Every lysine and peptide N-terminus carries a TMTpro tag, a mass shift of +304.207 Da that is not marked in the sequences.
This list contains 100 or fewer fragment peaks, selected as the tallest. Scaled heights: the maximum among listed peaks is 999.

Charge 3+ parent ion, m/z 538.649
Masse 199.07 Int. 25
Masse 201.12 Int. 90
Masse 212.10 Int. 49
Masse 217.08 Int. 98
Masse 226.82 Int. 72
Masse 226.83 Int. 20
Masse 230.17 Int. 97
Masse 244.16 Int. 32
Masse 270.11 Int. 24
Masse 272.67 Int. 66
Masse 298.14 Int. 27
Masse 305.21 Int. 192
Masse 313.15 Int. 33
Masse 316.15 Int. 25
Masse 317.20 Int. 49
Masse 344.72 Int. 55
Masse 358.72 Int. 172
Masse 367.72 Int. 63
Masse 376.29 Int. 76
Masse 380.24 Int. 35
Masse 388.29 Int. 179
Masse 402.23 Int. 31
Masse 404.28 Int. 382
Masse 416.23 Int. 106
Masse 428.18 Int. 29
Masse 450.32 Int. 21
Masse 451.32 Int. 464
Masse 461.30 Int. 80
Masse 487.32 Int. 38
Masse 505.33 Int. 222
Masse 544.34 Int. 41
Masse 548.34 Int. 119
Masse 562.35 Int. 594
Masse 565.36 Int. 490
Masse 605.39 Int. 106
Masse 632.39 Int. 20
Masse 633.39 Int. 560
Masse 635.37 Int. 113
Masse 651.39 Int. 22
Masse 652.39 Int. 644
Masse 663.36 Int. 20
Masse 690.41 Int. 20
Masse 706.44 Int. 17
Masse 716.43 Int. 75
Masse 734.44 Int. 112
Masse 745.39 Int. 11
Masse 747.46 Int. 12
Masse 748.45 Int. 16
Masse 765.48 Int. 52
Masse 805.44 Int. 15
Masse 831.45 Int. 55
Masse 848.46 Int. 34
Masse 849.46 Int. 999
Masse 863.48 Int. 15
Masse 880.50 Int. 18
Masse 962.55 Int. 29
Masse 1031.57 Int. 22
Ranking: {"VTGATDLSNK": "99%"}
Molecular formula: C57[13C]14H122N14[15N]4O23 | Share of listed intensity explained: 81% | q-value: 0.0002
Assignments: {"y1 +K": 451.32, "y2 +N": 565.36, "y3 +S": 652.39, "y4 +L": 765.48, "y5 +D": 880.50, "b1 +V": 404.28, "b2 +T": 505.33, "b3 +G": 562.35, "b4 +A": 633.39, "b5 +T": 734.44, "b6 +D": 849.46, "b7 +L": 962.55, "y2-NH3": 548.34, "y3-NH3": 635.37, "y4-H2O": 747.46, "y4-NH3": 748.45, "y5-NH3": 863.48, "b2-H2O": 487.32, "b3-H2O": 544.34, "b5-H2O": 716.43, "b6-H2O": 831.45, "b8-H2O": 1031.57, "a1": 376.29, "a4": 605.39, "a5": 706.44, "int TD-H2O": 199.07, "int LS": 201.12, "int TD": 217.08, "int DLS-H2O": 298.14, "int DLS": 316.15, "cleaved tag": 305.21}

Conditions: The peptides result from digestion with trypsin. Source instrument: Orbitrap Fusion Lumos.